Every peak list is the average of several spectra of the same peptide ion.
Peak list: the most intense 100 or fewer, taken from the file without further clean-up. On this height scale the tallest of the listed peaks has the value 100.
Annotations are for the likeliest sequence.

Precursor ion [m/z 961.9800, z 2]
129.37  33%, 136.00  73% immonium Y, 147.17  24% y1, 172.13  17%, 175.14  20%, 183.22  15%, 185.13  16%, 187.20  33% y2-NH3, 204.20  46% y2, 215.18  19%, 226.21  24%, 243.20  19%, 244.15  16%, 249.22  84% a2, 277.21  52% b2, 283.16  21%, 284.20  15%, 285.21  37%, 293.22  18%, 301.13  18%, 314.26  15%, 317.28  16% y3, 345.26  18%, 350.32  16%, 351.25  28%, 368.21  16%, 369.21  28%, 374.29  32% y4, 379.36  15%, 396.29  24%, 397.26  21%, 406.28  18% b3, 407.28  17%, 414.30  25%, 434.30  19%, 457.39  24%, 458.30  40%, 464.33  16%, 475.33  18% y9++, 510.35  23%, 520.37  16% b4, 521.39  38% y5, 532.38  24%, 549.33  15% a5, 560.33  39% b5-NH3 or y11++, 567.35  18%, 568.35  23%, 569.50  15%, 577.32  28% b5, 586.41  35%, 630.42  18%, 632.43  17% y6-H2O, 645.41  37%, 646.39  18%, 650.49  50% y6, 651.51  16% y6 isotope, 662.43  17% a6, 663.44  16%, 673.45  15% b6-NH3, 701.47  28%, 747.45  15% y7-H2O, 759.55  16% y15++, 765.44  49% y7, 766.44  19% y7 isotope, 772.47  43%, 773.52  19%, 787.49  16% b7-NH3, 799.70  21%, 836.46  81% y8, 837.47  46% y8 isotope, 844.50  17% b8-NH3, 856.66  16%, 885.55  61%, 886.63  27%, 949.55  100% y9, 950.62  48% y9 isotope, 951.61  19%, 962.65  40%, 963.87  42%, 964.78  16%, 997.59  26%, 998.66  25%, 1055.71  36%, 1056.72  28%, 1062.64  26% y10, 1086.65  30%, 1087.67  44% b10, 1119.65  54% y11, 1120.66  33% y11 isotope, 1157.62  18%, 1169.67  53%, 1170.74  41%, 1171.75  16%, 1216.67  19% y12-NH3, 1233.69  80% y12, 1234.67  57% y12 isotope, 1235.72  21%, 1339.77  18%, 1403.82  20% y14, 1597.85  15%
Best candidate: LYENGINGILADEM[+15.9949]GLGK [high, 99%]
Mods: oxidation on M14
Monoisotopic mass: 1921.9455 Da
Explained intensity: 48%
Residues whose order the peaks leave open: L1-Y2

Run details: Material from Zea mays was analysed. MS/MS fragmentation: HCD. The fragment scans are low resolution (about ±0.5 m/z).